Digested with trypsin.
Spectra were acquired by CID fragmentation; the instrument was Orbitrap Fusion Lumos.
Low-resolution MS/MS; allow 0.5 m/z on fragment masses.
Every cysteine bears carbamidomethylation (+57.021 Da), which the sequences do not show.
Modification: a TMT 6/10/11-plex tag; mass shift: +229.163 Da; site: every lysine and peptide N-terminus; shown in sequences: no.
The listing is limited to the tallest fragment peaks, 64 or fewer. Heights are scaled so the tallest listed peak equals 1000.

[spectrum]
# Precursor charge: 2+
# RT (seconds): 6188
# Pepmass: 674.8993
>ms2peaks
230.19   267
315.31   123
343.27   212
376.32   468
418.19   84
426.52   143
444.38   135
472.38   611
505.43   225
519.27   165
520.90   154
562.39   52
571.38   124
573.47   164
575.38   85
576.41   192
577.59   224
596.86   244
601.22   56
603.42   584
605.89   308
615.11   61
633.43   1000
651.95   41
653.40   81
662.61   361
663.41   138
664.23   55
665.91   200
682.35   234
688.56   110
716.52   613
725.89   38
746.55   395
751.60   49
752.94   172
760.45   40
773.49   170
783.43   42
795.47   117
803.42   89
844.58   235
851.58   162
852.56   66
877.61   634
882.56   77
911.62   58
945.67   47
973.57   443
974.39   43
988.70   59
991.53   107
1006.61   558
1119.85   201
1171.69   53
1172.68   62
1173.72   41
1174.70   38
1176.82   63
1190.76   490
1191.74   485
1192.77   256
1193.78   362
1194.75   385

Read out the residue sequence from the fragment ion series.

Precursor m/z 674.8993, charge 2+, neutral mass 1347.784 Da.

Start at 19.018 (water plus a proton) and follow the y series from the C-terminus:
y1 376.32: +357.30 = K(+229.16)
y2 505.43: +129.11 = E
y3 576.41: +70.98 = A
y4 633.43: +57.02 = G
y5 746.55: +113.12 = L/I
y6 877.61: +131.06 = M
y7 1006.61: +129.00 = E
From the last y ion up to MH+: 342.18 = L/I with the terminal +229.16

b series, read from the N-terminus, beginning at a proton (1.007):
b1 343.27: +342.26 = L/I with the terminal +229.16
b2 472.38: +129.11 = E
b3 603.42: +131.04 = M
b4 716.52: +113.10 = L/I
b5 773.49: +56.97 = G
b6 844.58: +71.09 = A
b7 973.57: +128.99 = E
Remainder from the last b ion to MH+ minus water: 357.21 = K(+229.16)

Result: LEMLGAEK, 1347.784 Da (calculated). These steps cannot tell L from I.

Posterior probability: 0.99
Explained peaks: 633.43 y4 | 877.61 y6 | 716.52 b4 | 472.38 b2 | 603.42 b3 | 1006.61 y7 | 376.32 y1 | 973.57 b7 | 746.55 y5 | 844.58 b6 | 505.43 y2 | 343.27 b1 | 665.91 parent-H2O 2+ | 576.41 y3 | 773.49 b5 | 444.38 a2 | 315.31 a1 | 575.38 a3 | 988.70 y7-H2O | 945.67 a7 | 974.39 b7 isotope